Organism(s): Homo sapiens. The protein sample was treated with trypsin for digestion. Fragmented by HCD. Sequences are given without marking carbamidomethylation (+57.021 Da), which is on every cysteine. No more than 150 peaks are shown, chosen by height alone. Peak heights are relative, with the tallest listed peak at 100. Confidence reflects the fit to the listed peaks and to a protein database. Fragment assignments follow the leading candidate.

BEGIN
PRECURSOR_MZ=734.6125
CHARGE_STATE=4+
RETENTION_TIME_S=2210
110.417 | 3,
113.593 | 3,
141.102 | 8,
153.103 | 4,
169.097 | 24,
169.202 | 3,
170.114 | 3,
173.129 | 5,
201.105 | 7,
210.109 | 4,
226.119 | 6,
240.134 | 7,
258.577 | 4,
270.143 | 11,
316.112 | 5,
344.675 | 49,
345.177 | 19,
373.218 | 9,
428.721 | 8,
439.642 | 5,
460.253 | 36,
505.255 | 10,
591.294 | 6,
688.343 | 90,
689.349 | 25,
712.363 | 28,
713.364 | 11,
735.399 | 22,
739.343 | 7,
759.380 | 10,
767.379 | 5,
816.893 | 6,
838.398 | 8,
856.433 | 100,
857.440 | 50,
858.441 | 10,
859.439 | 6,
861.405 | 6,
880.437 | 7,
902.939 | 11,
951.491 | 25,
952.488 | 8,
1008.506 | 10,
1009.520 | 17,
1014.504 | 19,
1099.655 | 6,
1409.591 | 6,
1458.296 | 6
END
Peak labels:
856.433	y8
688.343	y6
857.440	y8 isotope
344.675	y6 2+
460.253	y4
712.363	b6
951.491	b9
689.349	y6 isotope
169.097	internal PA
345.177	y6 2+ isotope
1014.504	y10
713.364	b6 isotope
1008.506	b10
858.441	y8 2nd isotope
759.380	y7
373.218	y3
428.721	y8 2+
141.102	internal PA-CO
952.488	b9 isotope
240.134	internal PAA
880.437	b8
226.119	internal PQ
591.294	y5
859.439	y8 3rd isotope
173.129	a2
170.114	b3-H2O 2+
Proposed sequence: ISREPEPAAGPQAEESATVSAPAPMSPTR picked at isotope +1
ID confidence: highly likely, 90%
Mods: none | Chemical formula: C123H200N36O45S | Theoretical neutral mass: 2933.4189 Da | Share of listed intensity explained: 78% | Measured neutral mass: 2934.421 Da (M+1 peak) | Order not fixed by the main ion series: I1-E6, P7-A8, P11-V19, S20-A21, P27-R29